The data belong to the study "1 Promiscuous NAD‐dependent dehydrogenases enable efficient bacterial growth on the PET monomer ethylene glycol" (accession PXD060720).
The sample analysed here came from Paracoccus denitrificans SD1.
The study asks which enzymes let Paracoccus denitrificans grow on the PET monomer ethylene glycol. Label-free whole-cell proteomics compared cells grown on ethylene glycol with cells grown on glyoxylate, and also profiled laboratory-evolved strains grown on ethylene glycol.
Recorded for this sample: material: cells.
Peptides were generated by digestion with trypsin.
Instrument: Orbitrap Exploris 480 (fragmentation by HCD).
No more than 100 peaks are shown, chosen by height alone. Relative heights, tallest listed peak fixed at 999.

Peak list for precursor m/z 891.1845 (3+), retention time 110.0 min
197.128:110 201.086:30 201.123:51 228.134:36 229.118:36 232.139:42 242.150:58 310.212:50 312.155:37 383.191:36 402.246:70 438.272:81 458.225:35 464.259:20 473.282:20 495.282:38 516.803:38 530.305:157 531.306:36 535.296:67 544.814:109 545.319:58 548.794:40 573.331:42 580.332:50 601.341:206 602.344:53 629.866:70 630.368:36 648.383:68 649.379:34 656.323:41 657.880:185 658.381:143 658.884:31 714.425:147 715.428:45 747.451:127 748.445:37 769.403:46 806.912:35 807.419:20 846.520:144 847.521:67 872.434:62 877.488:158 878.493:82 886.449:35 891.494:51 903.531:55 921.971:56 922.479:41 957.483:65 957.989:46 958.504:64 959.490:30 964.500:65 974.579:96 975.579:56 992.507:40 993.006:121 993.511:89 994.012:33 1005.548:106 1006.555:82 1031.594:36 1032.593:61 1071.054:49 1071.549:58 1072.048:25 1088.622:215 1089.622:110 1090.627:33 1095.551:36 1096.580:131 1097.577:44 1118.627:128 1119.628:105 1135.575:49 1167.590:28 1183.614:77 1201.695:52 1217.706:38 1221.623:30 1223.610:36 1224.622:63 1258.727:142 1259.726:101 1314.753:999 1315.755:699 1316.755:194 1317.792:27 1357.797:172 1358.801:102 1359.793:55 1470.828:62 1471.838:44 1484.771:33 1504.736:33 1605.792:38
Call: IAAAHALVVGAGGLGVPVLQYLAGAGIGR (0.99)
Elemental formula: C122H203N35O32; Theoretical neutral mass: 2670.5333 Da; Precursor error: -0.6 ppm; Share of listed intensity explained: 72%; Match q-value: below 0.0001; Species: Paracoccus denitrificans; Precursor neutral mass: 2670.532 Da
Peak identities:
| m/z | ion |
|---|---|
| 197.128 | int(VP) |
| 228.134 | int(VGA) |
| 232.139 | y2 |
| 310.212 | int(PVL) |
| 402.246 | y4 |
| 438.272 | int(PVLQ) |
| 464.259 | b5 |
| 473.282 | y5 |
| 530.305 | y6 |
| 531.306 | y6 iso1 |
| 535.296 | b6 |
| 544.814 | b13++ |
| 545.319 | b13++ iso1 |
| 601.341 | y7 |
| 602.344 | y7 iso1 |
| 629.866 | b15++ |
| 630.368 | b15++ iso1 |
| 648.383 | b7 |
| 657.880 | y13++ |
| 658.381 | y13++ iso1 |
| 658.884 | y13++ iso2 |
| 714.425 | y8 |
| 715.428 | y8 iso1 |
| 747.451 | b8 |
| 846.520 | b9 |
| 847.521 | b9 iso1 |
| 877.488 | y9 |
| 878.493 | y9 iso1 |
| 903.531 | b10 |
| 974.579 | b11 |
| 975.579 | b11 iso1 |
| 1005.548 | y10 |
| 1006.555 | y10 iso1 |
| 1031.594 | b12 |
| 1088.622 | b13 |
| 1089.622 | b13 iso1 |
| 1090.627 | b13 iso2 |
| 1118.627 | y11 |
| 1119.628 | y11 iso1 |
| 1201.695 | b14 |
| 1217.706 | y12 |
| 1258.727 | b15 |
| 1259.726 | b15 iso1 |
| 1314.753 | y13 |
| 1315.755 | y13 iso1 |
| 1316.755 | y13 iso2 |
| 1357.797 | b16 |
| 1358.801 | b16 iso1 |
| 1359.793 | b16 iso2 |
| 1470.828 | y15 |
| 1471.838 | y15 iso1 |
Another precursor seems to contribute: LGAEADVIVSITSSFSPLLM[+15.9949]NEHVK/3 at m/z 891.80, with b3 242.150, b7 656.323, b8 769.403, y7 886.449, y9 1096.580, y10 1183.614, y13 1504.736, y14 1605.792